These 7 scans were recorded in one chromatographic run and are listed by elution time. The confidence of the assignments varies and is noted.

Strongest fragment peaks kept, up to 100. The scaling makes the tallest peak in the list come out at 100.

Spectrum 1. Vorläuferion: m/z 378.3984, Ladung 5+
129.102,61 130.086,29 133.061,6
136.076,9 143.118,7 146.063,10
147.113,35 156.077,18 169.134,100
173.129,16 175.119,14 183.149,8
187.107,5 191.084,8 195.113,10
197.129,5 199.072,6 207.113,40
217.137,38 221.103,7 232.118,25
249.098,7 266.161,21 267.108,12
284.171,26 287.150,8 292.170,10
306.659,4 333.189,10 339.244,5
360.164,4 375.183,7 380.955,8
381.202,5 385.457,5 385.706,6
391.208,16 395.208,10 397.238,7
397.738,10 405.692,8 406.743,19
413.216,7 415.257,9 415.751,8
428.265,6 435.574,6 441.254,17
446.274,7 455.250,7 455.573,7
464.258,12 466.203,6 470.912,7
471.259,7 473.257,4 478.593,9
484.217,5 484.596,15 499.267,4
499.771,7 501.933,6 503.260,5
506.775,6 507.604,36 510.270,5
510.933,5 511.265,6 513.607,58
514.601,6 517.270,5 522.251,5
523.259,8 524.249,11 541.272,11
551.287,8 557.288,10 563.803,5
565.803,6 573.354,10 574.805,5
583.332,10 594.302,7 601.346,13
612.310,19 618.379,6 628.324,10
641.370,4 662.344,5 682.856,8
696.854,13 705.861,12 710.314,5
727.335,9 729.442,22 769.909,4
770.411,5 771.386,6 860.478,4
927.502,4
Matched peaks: 129.102 y1-H2O, 130.086 y1-NH3, 147.113 y1, 207.113 y3^2, 217.137 a2, 266.161 y2-H2O, 284.171 y2, 306.659 y5^2, 391.208 internal SFR, 395.208 y3-H2O, 413.216 y3, 466.203 internal AQEH, 522.251 y8^2, 523.259 y4-H2O, 524.249 y4-NH3, 541.272 y4, 594.302 y5-H2O, 612.310 y5, 696.854 y11-NH3^2, 710.314 y6-NH3, 727.335 y6
Best hit: LMSFRPIK[+57.0215]MDAQEHK (0.30) / [+57.0215]-LMSFRPIKMDAQEHK (0.30) / LMSFRPIKM[+57.0215]DAQEHK (0.10) / none of these (0.30)
Precursor neutral mass: 1886.956 Da

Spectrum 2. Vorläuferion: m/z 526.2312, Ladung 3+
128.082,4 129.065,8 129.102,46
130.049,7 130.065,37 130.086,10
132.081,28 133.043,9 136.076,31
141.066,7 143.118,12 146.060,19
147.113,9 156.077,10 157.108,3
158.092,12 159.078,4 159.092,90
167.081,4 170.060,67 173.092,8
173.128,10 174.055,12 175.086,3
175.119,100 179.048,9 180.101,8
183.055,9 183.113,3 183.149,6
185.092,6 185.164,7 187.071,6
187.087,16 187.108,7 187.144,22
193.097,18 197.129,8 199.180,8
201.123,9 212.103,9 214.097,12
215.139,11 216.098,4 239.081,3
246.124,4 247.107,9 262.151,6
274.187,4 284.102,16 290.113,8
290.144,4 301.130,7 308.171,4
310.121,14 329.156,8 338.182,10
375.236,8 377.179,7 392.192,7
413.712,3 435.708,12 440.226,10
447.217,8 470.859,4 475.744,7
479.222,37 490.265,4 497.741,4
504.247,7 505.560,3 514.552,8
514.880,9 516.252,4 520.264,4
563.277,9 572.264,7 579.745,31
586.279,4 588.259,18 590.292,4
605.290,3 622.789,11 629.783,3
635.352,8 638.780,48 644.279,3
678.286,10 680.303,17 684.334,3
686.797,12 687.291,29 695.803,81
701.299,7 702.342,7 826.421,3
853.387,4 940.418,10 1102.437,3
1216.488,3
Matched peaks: 136.076 Y immonium, 157.108 y1-H2O, 158.092 y1-NH3, 159.092 W immonium, 175.119 y1, 216.098 internal NT, 284.102 b2-NH3, 290.144 y2, 301.130 b2, 377.179 y3, 392.192 y6^2, 435.708 y7^2, 479.222 y8^2, 516.252 y4-NH3, 579.745 y9-NH3^2, 588.259 y9^2, 629.783 y10-H2O^2, 638.780 y10^2, 644.279 b10^2, 686.797 y11-H2O^2, 687.291 y11-NH3^2, 695.803 y11^2, 853.387 y7-NH3, 940.418 y8-NH3
Best hit: WNTW[+31.9898]SSSYRSDR (0.90)
Mass error: +1.0 ppm; Share of listed intensity explained: 44%; Precursor neutral mass: 1575.672 Da

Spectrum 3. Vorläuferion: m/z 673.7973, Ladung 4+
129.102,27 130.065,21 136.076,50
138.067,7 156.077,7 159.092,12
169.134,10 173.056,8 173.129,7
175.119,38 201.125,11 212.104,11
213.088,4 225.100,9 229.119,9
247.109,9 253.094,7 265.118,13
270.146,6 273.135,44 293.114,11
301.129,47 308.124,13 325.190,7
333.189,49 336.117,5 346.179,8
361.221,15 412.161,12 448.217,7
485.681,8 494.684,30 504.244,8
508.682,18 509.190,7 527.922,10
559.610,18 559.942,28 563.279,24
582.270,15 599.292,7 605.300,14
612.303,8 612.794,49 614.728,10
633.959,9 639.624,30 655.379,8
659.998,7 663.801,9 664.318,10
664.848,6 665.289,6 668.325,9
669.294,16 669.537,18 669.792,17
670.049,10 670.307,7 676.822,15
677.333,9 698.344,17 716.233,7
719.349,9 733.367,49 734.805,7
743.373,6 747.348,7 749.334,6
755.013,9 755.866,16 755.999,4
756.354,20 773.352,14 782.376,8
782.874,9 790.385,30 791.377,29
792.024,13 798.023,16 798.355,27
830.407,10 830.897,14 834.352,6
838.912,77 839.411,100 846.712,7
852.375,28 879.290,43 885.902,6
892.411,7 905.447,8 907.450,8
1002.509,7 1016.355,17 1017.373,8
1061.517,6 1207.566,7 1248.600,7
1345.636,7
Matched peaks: 136.076 Y immonium, 173.129 internal LS-CO, 175.119 y1, 201.125 internal LS, 212.104 internal PN, 225.100 internal DH-CO, 253.094 internal DH, 265.118 internal YE-CO, 273.135 a2, 293.114 internal YE, 301.129 b2, 325.190 internal PNL, 333.189 y3, 412.161 b3-H2O, 448.217 y4, 508.682 b8^2, 559.610 y14^3, 559.942 y14^3 M+1, 605.300 y15^3, 612.794 y10^2, 669.294 p-H2O^4, 669.537 p-NH3^4, 669.792 p-NH3^4 M+1, 670.049 p-NH3^4 M+2, 676.822 y11^2, 733.367 y12^2, 734.805 b12^2, 755.013 y19^3, 790.385 y13^2, 798.023 y20^3, 798.355 y20^3 M+1, 830.407 y14-NH3^2, 834.352 y7-NH3, 838.912 y14^2, 839.411 y14^2 M+1, 852.375 y21^3, 879.290 b7, 907.450 y15^2, 1016.355 b8, 1207.566 y10-NH3
Best hit: HYEC[+57.0215]SSDHPNLQPYLSRC[+57.0215]N[+0.9840]SAR (0.98)
Mass error: +1.7 ppm; Share of listed intensity explained: 60%; Precursor neutral mass: 2691.160 Da

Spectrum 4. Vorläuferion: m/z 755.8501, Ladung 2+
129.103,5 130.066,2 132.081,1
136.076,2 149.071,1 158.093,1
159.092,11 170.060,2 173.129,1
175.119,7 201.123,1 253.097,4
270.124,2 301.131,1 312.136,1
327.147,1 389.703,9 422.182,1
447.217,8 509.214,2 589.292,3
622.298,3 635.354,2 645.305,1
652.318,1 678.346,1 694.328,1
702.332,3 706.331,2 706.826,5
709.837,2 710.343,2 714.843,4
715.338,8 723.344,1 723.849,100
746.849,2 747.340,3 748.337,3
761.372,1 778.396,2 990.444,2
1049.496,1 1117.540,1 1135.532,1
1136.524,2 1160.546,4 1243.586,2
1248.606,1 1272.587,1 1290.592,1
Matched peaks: 158.093 y1-NH3, 159.092 W immonium, 175.119 y1, 270.124 b2-CH4SO, 327.147 b3-CH4SO, 389.703 y6^2, 422.182 y3, 447.217 y7^2, 509.214 y4, 589.292 y10^2, 622.298 y5, 723.849 p-CH4SO^2, 746.849 p-H2O^2, 747.340 p-NH3^2, 761.372 y6-NH3, 778.396 y6, 990.444 y8-NH3, 1160.546 y10-NH3, 1272.587 b11-CH4SO
Best hit: WM[+15.9949]GLNDRLSSC[+57.0215]R (0.70) / none of these (0.30)
Precursor neutral mass: 1509.686 Da

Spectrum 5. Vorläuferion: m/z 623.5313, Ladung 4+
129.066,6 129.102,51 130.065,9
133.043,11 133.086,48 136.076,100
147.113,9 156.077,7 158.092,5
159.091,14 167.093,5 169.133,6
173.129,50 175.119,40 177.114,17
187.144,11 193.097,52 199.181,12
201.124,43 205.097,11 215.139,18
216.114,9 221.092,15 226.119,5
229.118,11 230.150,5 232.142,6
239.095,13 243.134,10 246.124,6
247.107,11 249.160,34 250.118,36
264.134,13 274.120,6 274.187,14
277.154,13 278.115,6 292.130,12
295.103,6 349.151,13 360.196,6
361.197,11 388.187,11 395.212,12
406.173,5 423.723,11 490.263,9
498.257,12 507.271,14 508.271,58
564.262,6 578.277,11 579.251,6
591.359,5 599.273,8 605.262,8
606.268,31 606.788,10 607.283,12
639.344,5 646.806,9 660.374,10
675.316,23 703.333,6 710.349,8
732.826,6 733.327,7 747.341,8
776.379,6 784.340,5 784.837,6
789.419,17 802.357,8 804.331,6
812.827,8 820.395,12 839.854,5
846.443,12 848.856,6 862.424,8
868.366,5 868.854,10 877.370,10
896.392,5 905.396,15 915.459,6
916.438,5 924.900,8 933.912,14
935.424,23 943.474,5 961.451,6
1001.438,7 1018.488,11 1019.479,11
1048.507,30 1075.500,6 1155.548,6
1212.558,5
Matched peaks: 133.043 C(cam) immonium, 136.076 Y immonium, 158.092 y1-NH3, 159.091 W immonium, 175.119 y1, 193.097 a2, 221.092 b2, 349.151 b3, 361.197 y2, 395.212 y5^2, 498.257 y3, 578.277 y9^2, 607.283 b5-H2O, 675.316 y10^2, 732.826 y11^2, 733.327 y11^2 M+1, 789.419 y5, 804.331 y12-NH3^2, 868.366 y13-H2O^2, 868.854 y13-NH3^2, 877.370 y13^2, 924.900 y14-H2O^2, 933.912 y14^2, 961.451 y7, 1018.488 y8, 1155.548 y9
Best hit: GYQYILEC[+57.0215]DH[+57.0215]HGGDYKHWR (0.20) / GYQYILEC[+57.0215]DHHGGD[+57.0215]YKHWR (0.20) / GYQYILEC[+57.0215]DHH[+57.0215]GGDYKHWR (0.10) / GYQYILEC[+57.0215]D[+57.0215]HHGGDYKHWR (0.05) / none of these (0.45)
Precursor neutral mass: 2490.096 Da

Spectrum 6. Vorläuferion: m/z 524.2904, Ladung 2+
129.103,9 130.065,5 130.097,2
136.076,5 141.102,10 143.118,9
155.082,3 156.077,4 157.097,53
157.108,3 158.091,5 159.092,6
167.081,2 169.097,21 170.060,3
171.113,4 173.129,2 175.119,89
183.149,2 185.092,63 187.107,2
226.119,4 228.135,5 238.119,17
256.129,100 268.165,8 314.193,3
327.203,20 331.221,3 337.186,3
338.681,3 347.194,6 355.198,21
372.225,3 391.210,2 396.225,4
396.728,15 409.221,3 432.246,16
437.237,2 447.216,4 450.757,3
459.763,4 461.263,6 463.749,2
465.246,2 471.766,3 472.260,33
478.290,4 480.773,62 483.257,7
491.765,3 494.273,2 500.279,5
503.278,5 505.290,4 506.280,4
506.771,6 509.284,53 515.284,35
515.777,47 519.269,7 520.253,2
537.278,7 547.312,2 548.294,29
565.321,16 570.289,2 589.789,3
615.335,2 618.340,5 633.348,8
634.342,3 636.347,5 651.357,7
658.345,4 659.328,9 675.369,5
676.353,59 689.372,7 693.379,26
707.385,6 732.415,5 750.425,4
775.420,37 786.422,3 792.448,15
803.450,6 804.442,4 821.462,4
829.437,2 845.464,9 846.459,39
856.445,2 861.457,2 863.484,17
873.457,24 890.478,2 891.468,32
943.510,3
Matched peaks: 141.102 internal PA-CO, 143.118 internal AV-CO, 157.097 a2, 157.108 y1-H2O, 158.091 y1-NH3, 167.081 b2-H2O, 169.097 internal PA, 171.113 internal AV, 175.119 y1, 185.092 b2, 228.135 a3, 238.119 b3-H2O, 256.129 b3, 268.165 internal PAV, 314.193 y2-NH3, 327.203 a4, 331.221 y2, 337.186 b4-H2O, 338.681 y5-NH3^2, 347.194 y5^2, 355.198 b4, 391.210 internal SFR, 396.225 internal PAVQ, 396.728 y6^2, 432.246 y7^2, 437.237 b8^2, 461.263 y3-NH3, 465.246 b5-H2O, 471.766 y8-H2O^2, 472.260 y8-NH3^2, 478.290 y3, 480.773 y8^2, 483.257 b5, 515.284 p-H2O^2, 515.777 p-NH3^2, 519.269 internal QSFR, 547.312 y4-H2O, 548.294 y4-NH3, 565.321 y4, 570.289 b6, 675.369 y5-H2O, 676.353 y5-NH3, 693.379 y5, 775.420 y6-NH3, 792.448 y6, 845.464 a8, 846.459 y7-NH3, 863.484 y7, 873.457 b8, 943.510 y8-NH3
Best hit: SPAVQSFRR (0.99)
Mass error: +3.9 ppm; Share of listed intensity explained: 78%; Precursor neutral mass: 1046.566 Da; Peptide ends: one end was not made by the enzyme

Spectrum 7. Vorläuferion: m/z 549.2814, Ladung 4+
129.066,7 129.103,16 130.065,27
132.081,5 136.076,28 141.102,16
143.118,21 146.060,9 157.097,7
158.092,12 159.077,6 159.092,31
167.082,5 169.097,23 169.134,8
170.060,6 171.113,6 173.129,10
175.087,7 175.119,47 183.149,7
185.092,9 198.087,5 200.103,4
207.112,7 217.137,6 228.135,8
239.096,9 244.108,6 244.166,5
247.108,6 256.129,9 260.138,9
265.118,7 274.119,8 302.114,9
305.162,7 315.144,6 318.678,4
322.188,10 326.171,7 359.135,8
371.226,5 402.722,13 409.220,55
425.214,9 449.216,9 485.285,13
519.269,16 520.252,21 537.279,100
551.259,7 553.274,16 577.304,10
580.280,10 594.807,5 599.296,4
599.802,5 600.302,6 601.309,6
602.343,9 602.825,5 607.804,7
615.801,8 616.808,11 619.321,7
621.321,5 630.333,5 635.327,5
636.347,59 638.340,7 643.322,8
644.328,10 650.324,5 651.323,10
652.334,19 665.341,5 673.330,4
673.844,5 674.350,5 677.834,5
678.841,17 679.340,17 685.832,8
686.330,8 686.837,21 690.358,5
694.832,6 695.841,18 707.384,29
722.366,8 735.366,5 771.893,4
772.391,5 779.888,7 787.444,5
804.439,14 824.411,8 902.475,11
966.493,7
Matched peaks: 129.066 internal GA, 136.076 Y immonium, 141.102 internal PA-CO, 143.118 internal AV-CO, 157.097 internal SP-CO, 158.092 y1-NH3, 159.077 internal AS, 159.092 W immonium, 167.082 internal SP-H2O, 169.097 internal PA, 171.113 internal AV, 175.119 y1, 185.092 internal SP, 200.103 internal GAA, 228.135 internal VQ, 256.129 internal ASP, 260.138 y4-H2O^2, 265.118 a2, 305.162 y2-NH3, 318.678 y5^2, 322.188 y2, 326.171 internal PID, 402.722 y7^2, 409.220 y3, 449.216 b3, 519.269 y4-H2O, 537.279 y4, 577.304 b4, 607.804 b10-H2O^2, 616.808 b10^2, 619.321 y5-NH3, 636.347 y5, 643.322 b11-H2O^2, 686.837 b12-H2O^2, 690.358 y6-NH3, 695.841 b12^2, 707.384 y6, 735.366 b13-H2O^2, 779.888 b14^2, 787.444 b6, 804.439 y7, 902.475 b7
Best hit: EYRKPIDW[+15.9949]GAASPAVQSFR (0.65) / EYRKP[+15.9949]IDWGAASPAVQSFR (0.05) / none of these (0.30)
Precursor neutral mass: 2193.096 Da

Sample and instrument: Species sampled: Homo sapiens. The study quantifies dehydroalanine and dehydrobutyrine modifications on human lens proteins as a function of donor age and age-related nuclear cataract. Lenses from donors of different age groups, with or without cataract, were dissected into regions and fractionated by solubility before label-free proteomics. The proteins had been digested by trypsin. The peptide ions were fragmented by HCD; the mass spectrometer was Q Exactive.